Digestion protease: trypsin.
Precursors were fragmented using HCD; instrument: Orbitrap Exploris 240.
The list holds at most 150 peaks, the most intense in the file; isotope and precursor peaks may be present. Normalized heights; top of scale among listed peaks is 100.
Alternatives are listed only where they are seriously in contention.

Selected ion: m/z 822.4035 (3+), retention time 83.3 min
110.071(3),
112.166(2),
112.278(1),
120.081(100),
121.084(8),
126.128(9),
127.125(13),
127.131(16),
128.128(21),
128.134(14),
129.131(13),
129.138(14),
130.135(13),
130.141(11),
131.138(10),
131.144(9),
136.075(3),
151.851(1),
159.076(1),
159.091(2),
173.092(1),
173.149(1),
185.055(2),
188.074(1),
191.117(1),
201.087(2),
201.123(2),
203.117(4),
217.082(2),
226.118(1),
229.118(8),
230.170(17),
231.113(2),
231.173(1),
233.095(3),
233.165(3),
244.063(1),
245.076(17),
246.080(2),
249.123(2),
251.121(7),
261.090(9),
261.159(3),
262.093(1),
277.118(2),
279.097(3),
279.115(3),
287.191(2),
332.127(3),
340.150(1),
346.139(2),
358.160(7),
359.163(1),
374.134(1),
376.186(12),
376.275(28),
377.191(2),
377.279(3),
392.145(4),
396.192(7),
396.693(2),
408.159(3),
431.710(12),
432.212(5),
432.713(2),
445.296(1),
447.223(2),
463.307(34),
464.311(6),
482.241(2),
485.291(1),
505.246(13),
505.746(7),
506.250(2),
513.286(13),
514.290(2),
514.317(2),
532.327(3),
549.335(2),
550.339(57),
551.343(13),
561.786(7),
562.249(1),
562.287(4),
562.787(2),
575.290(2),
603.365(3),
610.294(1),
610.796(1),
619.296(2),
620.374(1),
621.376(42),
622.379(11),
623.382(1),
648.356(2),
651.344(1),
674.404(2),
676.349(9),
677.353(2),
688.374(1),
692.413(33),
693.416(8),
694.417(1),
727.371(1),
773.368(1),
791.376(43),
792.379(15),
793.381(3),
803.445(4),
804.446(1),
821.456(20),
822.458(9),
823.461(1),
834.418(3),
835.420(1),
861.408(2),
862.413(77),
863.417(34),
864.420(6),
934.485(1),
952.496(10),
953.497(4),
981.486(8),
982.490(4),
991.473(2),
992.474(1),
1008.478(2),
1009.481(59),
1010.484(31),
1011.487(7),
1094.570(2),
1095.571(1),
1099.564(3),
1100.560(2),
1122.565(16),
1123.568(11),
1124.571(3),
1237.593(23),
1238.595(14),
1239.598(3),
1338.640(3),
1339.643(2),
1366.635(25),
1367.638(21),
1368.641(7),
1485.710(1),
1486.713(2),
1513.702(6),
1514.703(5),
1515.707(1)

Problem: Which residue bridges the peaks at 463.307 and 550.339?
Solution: The gap comes to 87.032. The residue that fits is serine (S), residue mass 87.032.

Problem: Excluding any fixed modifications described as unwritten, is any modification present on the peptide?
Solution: Yes, the following: a TMT 6/10/11-plex tag on the N-terminus and a TMT 6/10/11-plex tag on K18.

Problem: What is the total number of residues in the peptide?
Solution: 18 residues in total.

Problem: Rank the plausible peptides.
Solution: [TMT6plex]-GPEYDAFLDEFMEAASSK[TMT6plex]
Confidence: 0.99

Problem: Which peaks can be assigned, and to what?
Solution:
  120.081 imm. F
  121.084 imm. F 13C
  126.128 reporter
  127.125 reporter
  127.131 reporter
  128.128 reporter
  128.134 reporter
  129.131 reporter
  129.138 reporter
  130.135 reporter
  130.141 reporter
  131.138 reporter
  131.144 reporter
  136.075 imm. Y
  159.076 int AS
  173.092 int EA-CO
  201.087 int EA
  201.123 int LD-CO
  217.082 int DE-CO
  229.118 int LD
  230.170 whole tag
  231.173 whole tag 13C
  233.095 int ME-CO
  233.165 int FL-CO
  245.076 int DE
  246.080 int DE 13C
  249.123 int EF-CO
  251.121 int FM-CO
  261.090 int ME
  261.159 int FL
  262.093 int ME 13C
  277.118 int EF
  279.097 int YD
  279.115 int FM
  287.191 b(1)
  332.127 int MEA
  340.150 int LDE-H2O
  358.160 int LDE
  359.163 int LDE 13C
  374.134 int DEF-H2O
  376.186 int FLD
  376.275 y(1)
  377.191 int FLD 13C
  377.279 y(1) 13C
  392.145 int DEF
  408.159 int EFM
  445.296 y(2)-H2O
  447.223 int DAFL
  463.307 y(2)
  464.311 y(2) 13C
  485.291 a(3)
  513.286 b(3)
  514.290 b(3) 13C
  532.327 y(3)-H2O
  550.339 y(3)
  551.343 y(3) 13C
  603.365 y(4)-H2O
  621.376 y(4)
  622.379 y(4) 13C
  623.382 y(4) 13C2
  648.356 a(4)
  674.404 y(5)-H2O
  676.349 b(4)
  677.353 b(4) 13C
  692.413 y(5)
  693.416 y(5) 13C
  694.417 y(5) 13C2
  773.368 b(5)-H2O
  791.376 b(5)
  792.379 b(5) 13C
  793.381 b(5) 13C2
  803.445 y(6)-H2O
  804.446 y(6)-H2O 13C
  834.418 a(6)
  835.420 a(6) 13C
  862.413 b(6)
  863.417 b(6) 13C
  864.420 b(6) 13C2
  934.485 y(7)-H2O
  952.496 y(7)
  953.497 y(7) 13C
  981.486 a(7)
  982.490 a(7) 13C
  991.473 b(7)-H2O
  992.474 b(7)-H2O 13C
  1009.481 b(7)
  1010.484 b(7) 13C
  1011.487 b(7) 13C2
  1094.570 a(8)
  1095.571 a(8) 13C
  1099.564 y(8)
  1100.560 y(8) 13C
  1122.565 b(8)
  1123.568 b(8) 13C
  1124.571 b(8) 13C2
  1237.593 b(9)
  1238.595 b(9) 13C
  1239.598 b(9) 13C2
  1338.640 a(10)
  1339.643 a(10) 13C
  1366.635 b(10)
  1367.638 b(10) 13C
  1368.641 b(10) 13C2
  1485.710 a(11)
  1486.713 a(11) 13C
  1513.702 b(11)
  1514.703 b(11) 13C
  1515.707 b(11) 13C2